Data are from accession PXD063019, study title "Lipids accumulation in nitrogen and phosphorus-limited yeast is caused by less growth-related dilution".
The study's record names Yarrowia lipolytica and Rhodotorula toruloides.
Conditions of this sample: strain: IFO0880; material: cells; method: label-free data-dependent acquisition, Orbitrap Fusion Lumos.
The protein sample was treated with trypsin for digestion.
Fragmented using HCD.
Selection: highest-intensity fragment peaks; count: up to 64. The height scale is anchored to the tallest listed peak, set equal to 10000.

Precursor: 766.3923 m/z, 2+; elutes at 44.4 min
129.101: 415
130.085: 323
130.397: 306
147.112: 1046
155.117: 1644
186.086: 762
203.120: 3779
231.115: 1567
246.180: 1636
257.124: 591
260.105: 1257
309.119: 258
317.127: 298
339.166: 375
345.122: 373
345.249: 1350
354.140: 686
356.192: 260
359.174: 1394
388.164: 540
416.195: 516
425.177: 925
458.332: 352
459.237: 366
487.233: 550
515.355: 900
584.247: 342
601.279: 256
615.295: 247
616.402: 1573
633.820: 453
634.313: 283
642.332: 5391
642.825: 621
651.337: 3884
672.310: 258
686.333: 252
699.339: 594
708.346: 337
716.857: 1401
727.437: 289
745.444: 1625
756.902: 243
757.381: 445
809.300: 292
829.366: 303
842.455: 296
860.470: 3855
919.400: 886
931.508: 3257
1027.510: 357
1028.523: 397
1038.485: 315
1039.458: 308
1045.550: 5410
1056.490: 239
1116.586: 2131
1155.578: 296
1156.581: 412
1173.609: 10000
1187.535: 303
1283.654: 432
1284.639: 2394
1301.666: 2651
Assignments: 147.112 is y1 +K, 246.180 is y2 +V, 345.249 is y3 +V, 458.332 is y4 +L, 515.355 is y5 +G, 616.402 is y6 +T, 745.444 is y7 +E, 860.470 is y8 +D, 931.508 is y9 +A, 1045.550 is y10 +N, 1116.586 is y11 +A, 1173.609 is y12 +G, 1301.666 is y13 +Q, 651.337 is y13^2, 716.857 is y14^2 +M, 231.115 is b2 +VM, 359.174 is b3 +Q, 416.195 is b4 +G, 487.233 is b5 +A, 601.279 is b6 +N, 672.310 is b7 +A, 1187.535 is b12, 129.101 is y1-18, 130.085 is y1-17, 727.437 is y7-18, 842.455 is y8-18, 1028.523 is y10-17, 1156.581 is y12-17, 1283.654 is y13-18, 1284.639 is y13-17, 642.332 is y13-18^2, 642.825 is y13-17^2, 708.346 is y14-17^2, 584.247 is b6-17, 203.120 is a2, 459.237 is a5, 757.381 is p-18^2, 186.086 is int QG, 257.124 is int QGA, 260.105 is int MQ, 317.127 is int MQG, 388.164 is int MQGA
Best hit: VMQGANADETGLVVK
Conf.: confident
Chemical formula: C64H110N18O23S
Calculated mass: 1530.7712 Da
Intensity explained: 87%
Neutral mass: 1530.770 Da
Stretches of unproven order: none